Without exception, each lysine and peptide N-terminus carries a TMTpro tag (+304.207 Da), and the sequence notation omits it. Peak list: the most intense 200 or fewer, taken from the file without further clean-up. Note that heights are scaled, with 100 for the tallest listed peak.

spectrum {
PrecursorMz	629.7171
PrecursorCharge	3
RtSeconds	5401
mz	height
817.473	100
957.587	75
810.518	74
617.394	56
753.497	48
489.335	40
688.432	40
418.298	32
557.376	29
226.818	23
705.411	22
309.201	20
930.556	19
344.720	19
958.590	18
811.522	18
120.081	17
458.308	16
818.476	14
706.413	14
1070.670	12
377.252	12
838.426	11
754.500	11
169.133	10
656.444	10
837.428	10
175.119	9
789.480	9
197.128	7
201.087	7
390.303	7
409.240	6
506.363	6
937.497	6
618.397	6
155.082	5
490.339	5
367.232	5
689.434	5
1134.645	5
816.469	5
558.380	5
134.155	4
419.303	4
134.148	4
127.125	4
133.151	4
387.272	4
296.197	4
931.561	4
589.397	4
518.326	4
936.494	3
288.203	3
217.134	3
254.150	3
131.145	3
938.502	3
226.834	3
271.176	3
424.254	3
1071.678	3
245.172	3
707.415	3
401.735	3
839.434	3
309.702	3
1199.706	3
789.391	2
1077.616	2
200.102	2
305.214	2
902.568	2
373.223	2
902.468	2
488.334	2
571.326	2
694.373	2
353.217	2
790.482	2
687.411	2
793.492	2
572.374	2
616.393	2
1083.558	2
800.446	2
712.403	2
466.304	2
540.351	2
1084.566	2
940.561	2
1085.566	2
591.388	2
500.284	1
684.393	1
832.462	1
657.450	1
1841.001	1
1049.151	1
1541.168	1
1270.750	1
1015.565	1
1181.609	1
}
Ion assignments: 120.081 [imm F], 127.125 [reporter], 131.145 [reporter], 133.151 [reporter], 134.148 [reporter], 134.155 [reporter], 155.082 [internal GP], 169.133 [internal PV-28], 175.119 [y1], 197.128 [internal PV], 200.102 [internal AQ], 201.087 [internal AE], 254.150 [internal GPV], 271.176 [y2-17], 288.203 [y2], 296.197 [internal PVV], 305.214 [tag ion], 353.217 [internal GPVV], 367.232 [internal PVVA], 377.252 [y7^2], 387.272 [y3], 390.303 [a1], 418.298 [b1], 419.303 [b1 isotope], 424.254 [y12^3], 458.308 [y4], 466.304 [internal PVVAV], 489.335 [b2], 490.339 [b2 isotope], 540.351 [y5-17], 557.376 [y5], 558.380 [y5 isotope], 589.397 [a3], 617.394 [b3], 618.397 [b3 isotope], 656.444 [y6], 657.450 [y6 isotope], 688.432 [b4], 689.434 [b4 isotope], 753.497 [y7], 754.500 [y7 isotope], 789.480 [a5], 790.482 [a5 isotope], 793.492 [y8-17], 800.446 [b5-17], 810.518 [y8], 811.522 [y8 isotope], 817.473 [b5], 818.476 [b5 isotope], 930.556 [b6], 931.561 [b6 isotope], 940.561 [y9-17], 957.587 [y9], 958.590 [y9 isotope], 1070.670 [y10], 1071.678 [y10 isotope], 1077.616 [b7], 1134.645 [b8], 1199.706 [y11], 1270.750 [y12]
Top hit: LAQAEIFGPVVAVIR, 99%
PTMs: only the fixed ones | Molecular formula: C82[13C]7H148N20[15N]2O22 | Monoisotopic mass: 1886.1314 Da | Mass error: -1.0 ppm | Backbone bonds with an ion: 14 of 14 | Taxon: Bdellovibrio bacteriovorus | Measured neutral mass: 1886.129 Da | Order not shown by the fragments: none

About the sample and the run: The sample comes from Bdellovibrio bacteriovorus HD100. The sample: strain: HD100 and K-12 MG1655; material: cell pellet; genotype: wild type; medium: Ca/HEPES buffer. Protease for the digest: trypsin. Spectrometer: Orbitrap Fusion Lumos.